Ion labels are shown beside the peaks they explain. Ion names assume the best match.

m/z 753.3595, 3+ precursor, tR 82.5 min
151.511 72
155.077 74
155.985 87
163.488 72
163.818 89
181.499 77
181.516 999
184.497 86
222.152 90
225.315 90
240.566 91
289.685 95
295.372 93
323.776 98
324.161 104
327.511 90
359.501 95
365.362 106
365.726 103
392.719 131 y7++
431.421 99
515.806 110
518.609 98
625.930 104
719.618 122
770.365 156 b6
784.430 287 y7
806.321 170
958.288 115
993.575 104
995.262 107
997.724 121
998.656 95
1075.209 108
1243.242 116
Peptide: WQNPLMGWTSSADPLENVGR 60%
Precursor neutral mass: 2257.057 Da

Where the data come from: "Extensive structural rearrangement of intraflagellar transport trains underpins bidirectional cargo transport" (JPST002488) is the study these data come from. The sample was taken from Chlamydomonas reinhardtii. Sample conditions: strain: CC-4422 (dhc1b-3, mt+); genotype: dhc1b-3 temperature-sensitive dynein-2 heavy chain mutant; material: cilia; treatment: 34 °C for 10 hours, in situ DSSO cross-linking; medium: Tris-acetate-phosphate (TAP); extract: DSSO cross-linked peptides, size exclusion chromatography fraction; fraction: SEC C4. For digestion, trypsin was used. The mass spectrometer used for acquisition was Orbitrap Eclipse.